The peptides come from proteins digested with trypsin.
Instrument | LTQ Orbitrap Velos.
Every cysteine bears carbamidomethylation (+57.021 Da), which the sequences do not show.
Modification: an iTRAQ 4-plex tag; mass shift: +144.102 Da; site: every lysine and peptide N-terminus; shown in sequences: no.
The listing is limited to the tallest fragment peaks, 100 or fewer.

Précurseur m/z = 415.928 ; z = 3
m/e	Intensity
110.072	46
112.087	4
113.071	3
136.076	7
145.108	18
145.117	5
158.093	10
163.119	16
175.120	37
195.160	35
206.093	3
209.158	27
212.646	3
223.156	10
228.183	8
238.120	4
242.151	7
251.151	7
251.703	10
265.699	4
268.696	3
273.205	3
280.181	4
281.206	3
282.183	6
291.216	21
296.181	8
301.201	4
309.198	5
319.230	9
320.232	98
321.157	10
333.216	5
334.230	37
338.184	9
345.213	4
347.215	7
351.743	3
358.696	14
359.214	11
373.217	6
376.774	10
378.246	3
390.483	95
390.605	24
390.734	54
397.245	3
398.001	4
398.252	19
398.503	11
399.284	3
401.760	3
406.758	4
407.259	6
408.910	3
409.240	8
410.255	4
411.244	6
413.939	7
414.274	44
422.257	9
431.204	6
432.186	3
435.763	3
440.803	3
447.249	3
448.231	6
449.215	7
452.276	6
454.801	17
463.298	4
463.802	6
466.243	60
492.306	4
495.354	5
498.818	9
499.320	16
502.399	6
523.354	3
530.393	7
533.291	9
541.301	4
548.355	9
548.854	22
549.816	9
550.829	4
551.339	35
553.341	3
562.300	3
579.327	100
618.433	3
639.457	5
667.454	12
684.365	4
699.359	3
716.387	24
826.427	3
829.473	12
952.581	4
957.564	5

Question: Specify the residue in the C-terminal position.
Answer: Residue: arginine (R).

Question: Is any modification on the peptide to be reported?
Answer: No modification to report.

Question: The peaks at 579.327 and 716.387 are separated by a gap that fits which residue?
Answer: Gap 137.060: histidine (H), residue mass 137.059.

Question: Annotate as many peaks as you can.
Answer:
- y1, 175.120
- y2, 338.184
- y3, 466.243
- y4, 579.327
- y5, 716.387
- y5++, 358.696
- y6, 829.473
- b1++, 209.158
- b2, 530.393
- b2++, 265.699
- b3, 667.454
- b3++, 334.230
- b5++, 454.801
- y1-NH3, 158.093
- y2-NH3, 321.157
- y3-H2O, 448.231
- y3-NH3, 449.215
- y4-NH3, 562.300
- y5-NH3, 699.359
- a2, 502.399
- a3, 639.457
- precursor-NH3+++, 410.255
- Imm-H, 110.072
- Imm-R-NH3, 112.087
- Imm-Y, 136.076
- intact tag, 145.108

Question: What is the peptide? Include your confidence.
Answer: KLHIQYR
Probability correct: 99%
Runners-up: none

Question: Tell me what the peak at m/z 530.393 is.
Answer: Assignment for m/z 530.393: b2, i.e. the first 2 residues (KL), charge 1+.

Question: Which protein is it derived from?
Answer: Kinetochore-associated protein 1 (KNTC1, P50748), residues 1738 to 1744.

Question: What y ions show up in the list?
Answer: y1, y2, y3, y4, y5 and y6.

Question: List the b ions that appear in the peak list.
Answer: b1, b2, b3 and b5.